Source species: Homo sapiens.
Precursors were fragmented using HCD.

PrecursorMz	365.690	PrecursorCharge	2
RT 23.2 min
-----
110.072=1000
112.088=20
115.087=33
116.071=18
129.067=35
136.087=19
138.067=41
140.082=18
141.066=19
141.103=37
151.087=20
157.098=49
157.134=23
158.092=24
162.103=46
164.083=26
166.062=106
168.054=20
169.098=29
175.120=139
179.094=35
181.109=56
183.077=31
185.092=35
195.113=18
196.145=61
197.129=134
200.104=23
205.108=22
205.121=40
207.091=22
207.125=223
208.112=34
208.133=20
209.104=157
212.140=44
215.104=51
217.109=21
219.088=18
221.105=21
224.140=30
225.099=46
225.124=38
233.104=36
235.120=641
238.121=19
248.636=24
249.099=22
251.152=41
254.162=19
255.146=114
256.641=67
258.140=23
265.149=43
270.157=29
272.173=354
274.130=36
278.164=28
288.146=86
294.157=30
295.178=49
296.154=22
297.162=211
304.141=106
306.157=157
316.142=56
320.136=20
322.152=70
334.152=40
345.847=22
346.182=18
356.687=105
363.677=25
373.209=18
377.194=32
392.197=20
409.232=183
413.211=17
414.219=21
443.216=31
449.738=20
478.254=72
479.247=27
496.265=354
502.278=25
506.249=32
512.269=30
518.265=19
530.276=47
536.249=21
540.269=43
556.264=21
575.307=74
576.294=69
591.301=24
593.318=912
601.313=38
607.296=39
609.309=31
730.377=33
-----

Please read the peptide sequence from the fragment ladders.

Neutral mass 729.365 Da (precursor m/z 365.690, 2+).

The y series goes from the C-terminus, and its starting value is water plus a proton (19.018):
y1 175.120: +156.102 = R
y2 272.173: +97.053 = P
y3 409.232: +137.059 = H
y4 496.265: +87.033 = S
y5 593.318: +97.053 = P
Remaining mass between the last y ion and MH+: 137.05 = H

Here is the b series, read from the N-terminus and starting from a proton (1.007):
b2 235.120: +234.113 = a gap consistent with A + Y, or F + S, or H + P
b3 322.152: +87.032 = S
b5 556.264: +234.112 = a gap consistent with A + Y, or F + S, or H + P
MH+ minus water minus the last b ion: 156.10 = R

The peptide assignment is HPSHPR, for which the calculated mass is 729.367 Da.

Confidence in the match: highly likely, 90%
Labelled peaks: 175.120 -> y1+, 272.173 -> y2+, 409.232 -> y3+, 496.265 -> y4+, 248.636 -> y4++, 593.318 -> y5+, 297.162 -> y5++, 235.120 -> b2+, 322.152 -> b3+, 556.264 -> b5+, 158.092 -> y1-NH3+, 254.162 -> y2-H2O+, 255.146 -> y2-NH3+, 478.254 -> y4-H2O+, 575.307 -> y5-H2O+, 576.294 -> y5-NH3+, 217.109 -> b2-H2O+, 304.141 -> b3-H2O+, 221.105 -> b4-H2O++, 207.125 -> a2+, 294.157 -> a3+, 356.687 -> p-H2O++, 730.377 -> p+, 157.098 -> internal PS-CO, 185.092 -> internal PS, 225.099 -> internal SH, 110.072 -> immonium H, 112.088 -> immonium R-NH3